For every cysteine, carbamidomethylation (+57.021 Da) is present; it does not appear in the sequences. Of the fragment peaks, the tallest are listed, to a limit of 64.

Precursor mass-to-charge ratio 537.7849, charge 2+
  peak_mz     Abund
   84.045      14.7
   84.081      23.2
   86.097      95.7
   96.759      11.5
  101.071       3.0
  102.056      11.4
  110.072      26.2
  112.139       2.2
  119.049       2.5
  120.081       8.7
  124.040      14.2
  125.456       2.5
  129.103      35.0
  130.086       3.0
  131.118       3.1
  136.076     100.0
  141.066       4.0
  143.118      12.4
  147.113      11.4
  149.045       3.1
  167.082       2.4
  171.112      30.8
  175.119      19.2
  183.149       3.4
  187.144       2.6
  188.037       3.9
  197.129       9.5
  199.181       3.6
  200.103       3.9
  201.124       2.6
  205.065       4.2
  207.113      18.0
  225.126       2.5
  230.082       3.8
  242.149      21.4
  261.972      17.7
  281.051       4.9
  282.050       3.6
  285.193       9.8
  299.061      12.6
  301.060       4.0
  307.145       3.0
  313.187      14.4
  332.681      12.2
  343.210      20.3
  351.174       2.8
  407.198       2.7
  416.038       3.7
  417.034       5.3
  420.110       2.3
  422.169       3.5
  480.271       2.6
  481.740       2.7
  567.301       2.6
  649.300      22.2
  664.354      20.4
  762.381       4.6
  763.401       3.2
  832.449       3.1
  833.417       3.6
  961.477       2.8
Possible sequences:
1. LGAAIINCDK (0.99)
Matched intensity: 42% | Cleavages seen: 7 of 9 | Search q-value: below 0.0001 | Protein: Cytidyltransferase-like domain-containing protein (TRIADDRAFT_55032, B3RQL6) | Residues: 180-189
Interpreted peaks:
ion	m/z
immonium K-NH3	84.081
immonium L/I	86.097
y1-H2O	129.103
y1-NH3	130.086
a2	143.118
y1	147.113
b2	171.112
int(GAA)	200.103
b3	242.149
a4	285.193
b4	313.187
y3	422.169
y5	649.300
y6	762.381
y7	833.417
y9	961.477

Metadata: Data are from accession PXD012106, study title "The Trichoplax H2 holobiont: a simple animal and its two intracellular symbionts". The sample originates from Trichoplax sp. H2. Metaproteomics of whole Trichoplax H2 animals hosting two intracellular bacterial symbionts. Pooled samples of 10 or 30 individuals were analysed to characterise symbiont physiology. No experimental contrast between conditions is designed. Sample conditions: material: whole animals. Peptides were produced with trypsin as the protease. MS instrument: Q Exactive | fragmentation: HCD.